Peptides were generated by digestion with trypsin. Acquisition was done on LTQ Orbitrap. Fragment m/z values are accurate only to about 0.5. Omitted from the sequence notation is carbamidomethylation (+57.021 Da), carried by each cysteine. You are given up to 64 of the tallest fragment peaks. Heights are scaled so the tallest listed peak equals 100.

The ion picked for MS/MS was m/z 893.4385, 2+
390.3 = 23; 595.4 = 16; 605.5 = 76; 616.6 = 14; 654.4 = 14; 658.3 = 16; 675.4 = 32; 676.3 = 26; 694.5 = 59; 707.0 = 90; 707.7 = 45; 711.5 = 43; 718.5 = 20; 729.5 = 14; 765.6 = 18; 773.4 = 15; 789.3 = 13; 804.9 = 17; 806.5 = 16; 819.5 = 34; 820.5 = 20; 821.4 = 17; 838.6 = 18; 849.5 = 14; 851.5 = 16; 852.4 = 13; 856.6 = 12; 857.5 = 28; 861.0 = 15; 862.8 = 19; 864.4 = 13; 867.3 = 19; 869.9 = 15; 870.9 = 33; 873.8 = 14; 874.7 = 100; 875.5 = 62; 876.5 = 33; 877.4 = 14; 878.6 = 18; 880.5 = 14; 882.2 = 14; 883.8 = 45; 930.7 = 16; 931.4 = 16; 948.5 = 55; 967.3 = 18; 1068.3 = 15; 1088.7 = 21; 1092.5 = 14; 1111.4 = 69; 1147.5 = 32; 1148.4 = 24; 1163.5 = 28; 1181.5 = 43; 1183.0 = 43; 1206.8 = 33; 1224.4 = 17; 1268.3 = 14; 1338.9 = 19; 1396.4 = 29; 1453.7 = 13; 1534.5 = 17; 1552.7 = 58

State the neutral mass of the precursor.
Subtract 1.00728 from the m/z and multiply the result by 2: 1784.862 Da.

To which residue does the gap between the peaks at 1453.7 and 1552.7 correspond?
The gap comes to 99.0. The residue that fits is valine (V), residue mass 99.1.

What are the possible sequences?
SSCLNLYETLSQGVSK, 99%

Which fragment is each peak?
y4: 390.3
y6: 605.5
b6-NH3: 658.3
b6: 675.4
y7: 718.5
y14++: 806.5
y8: 819.5
b7: 838.6
y9-NH3: 931.4
y9: 948.5
b8: 967.3
b9: 1068.3
y10: 1111.4
b10-H2O: 1163.5
b10: 1181.5
y12: 1338.9
b13: 1453.7
b14: 1552.7